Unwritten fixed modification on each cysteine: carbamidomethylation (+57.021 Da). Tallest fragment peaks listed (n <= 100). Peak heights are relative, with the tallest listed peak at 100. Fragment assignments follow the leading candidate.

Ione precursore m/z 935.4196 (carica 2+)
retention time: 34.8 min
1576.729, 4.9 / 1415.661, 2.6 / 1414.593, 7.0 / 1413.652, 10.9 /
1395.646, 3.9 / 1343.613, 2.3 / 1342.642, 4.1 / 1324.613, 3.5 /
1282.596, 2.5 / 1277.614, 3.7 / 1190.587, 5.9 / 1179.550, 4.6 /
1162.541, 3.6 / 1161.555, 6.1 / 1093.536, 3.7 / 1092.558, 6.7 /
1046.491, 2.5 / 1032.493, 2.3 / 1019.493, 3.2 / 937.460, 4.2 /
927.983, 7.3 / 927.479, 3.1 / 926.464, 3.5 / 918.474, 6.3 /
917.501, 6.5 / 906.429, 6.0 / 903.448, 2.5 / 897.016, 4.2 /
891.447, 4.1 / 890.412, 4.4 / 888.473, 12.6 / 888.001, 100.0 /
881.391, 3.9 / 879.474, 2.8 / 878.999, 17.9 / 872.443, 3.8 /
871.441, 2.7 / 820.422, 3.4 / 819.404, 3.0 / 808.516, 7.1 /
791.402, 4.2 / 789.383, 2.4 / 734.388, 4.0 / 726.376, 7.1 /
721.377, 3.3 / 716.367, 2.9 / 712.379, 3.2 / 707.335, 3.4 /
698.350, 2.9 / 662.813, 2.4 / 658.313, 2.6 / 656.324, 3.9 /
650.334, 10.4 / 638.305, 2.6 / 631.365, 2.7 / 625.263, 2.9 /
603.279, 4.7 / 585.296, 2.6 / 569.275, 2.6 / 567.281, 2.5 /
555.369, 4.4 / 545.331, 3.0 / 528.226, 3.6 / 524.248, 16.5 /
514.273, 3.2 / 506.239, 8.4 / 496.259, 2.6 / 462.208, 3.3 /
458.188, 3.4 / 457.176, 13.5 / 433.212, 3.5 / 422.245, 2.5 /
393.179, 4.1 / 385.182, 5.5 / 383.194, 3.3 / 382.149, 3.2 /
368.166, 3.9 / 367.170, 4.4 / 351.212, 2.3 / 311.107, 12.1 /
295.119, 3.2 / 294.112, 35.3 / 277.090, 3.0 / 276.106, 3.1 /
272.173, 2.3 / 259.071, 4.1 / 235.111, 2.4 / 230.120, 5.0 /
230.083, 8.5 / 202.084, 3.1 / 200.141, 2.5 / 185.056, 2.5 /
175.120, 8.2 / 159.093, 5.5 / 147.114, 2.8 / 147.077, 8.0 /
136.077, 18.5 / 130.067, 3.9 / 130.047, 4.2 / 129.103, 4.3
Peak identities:
ion	m/z
imm. Y	136.077
y1+	147.077
imm. W	159.093
y2-NH3+	277.090
y2+	294.112
internal-PLGD	383.194
y3-CH4SO+	393.179
y3+	457.176
b4-H2O+	506.239
b4+	524.248
internal-PLGDW	569.275
b5-H2O+	603.279
b11-H2O++	662.813
b12++	707.335
b6-H2O+	716.367
b6+	734.388
b7+	791.402
b8+	906.429
b10-H2O+	1161.555
b10+	1179.550
b11-H2O+	1324.613
b12-H2O+	1395.646
b12+	1413.652
b13+	1576.729
Best hit: ETHK(fo)PLGDWSYAYM(ox)Q
Match probability: 85%
Modifications: formylation on K4 and oxidation on M14
Elemental formula: C84H116N20O27S
Matched intensity: 30%
Protein: Delta-1-pyrroline-5-carboxylate dehydrogenase, mitochondrial (ALDH4A1, P30038)
Taxon: Homo sapiens

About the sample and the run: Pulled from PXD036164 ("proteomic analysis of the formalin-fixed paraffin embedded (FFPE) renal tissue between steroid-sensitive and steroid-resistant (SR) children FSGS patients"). organism=Homo sapiens. Conditions of this sample: material: kidney biopsy, formalin-fixed paraffin-embedded; clinical group: focal segmental glomerulosclerosis (children). The protease used was trypsin. Instrument and fragmentation method: Q Exactive HF, HCD.